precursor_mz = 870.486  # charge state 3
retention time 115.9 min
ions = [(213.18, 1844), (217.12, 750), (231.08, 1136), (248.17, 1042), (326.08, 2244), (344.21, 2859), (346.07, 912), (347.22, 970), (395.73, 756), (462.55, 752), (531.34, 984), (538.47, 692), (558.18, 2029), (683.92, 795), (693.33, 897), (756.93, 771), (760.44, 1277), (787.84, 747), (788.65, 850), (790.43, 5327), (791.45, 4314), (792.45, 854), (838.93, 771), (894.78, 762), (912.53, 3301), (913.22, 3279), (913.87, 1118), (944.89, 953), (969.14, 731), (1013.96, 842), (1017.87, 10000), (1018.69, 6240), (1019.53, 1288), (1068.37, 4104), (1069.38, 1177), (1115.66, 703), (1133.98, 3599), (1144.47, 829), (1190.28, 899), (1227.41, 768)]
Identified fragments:
y2: 248.17
y3: 347.22
y5: 531.34
y15 2+: 790.43
y17 2+: 912.53
y18 2+: 969.14
y19 2+: 1017.87
y20 2+: 1068.37
y21 2+: 1133.98
y22 2+: 1190.28
b2: 231.08
b3: 344.21
b2-H2O: 213.18
b3-H2O: 326.08
b5-H2O: 558.18
Match: ETLMTPIPFARPQDLGPTIAIVTK - probable, 90%
PTMs: none
Formula: C119H197N29O34S
Calculated monoisotopic mass: 2608.4298 Da
Bonds covered: 10 of 23
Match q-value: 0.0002
Protein match: TBC1 domain family member 5 (TBC1D5, Q92609)
Residues: 277-300
Protein's organism: Homo sapiens
Neutral mass: 2608.436 Da

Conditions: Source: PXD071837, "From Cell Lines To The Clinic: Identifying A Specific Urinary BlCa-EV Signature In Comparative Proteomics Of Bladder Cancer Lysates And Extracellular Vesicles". This sample is of Homo sapiens origin. The digesting enzyme was trypsin. MS2 spectra: HCD, acquired on Orbitrap Eclipse. The fragment scans are low resolution (about ±0.5 m/z).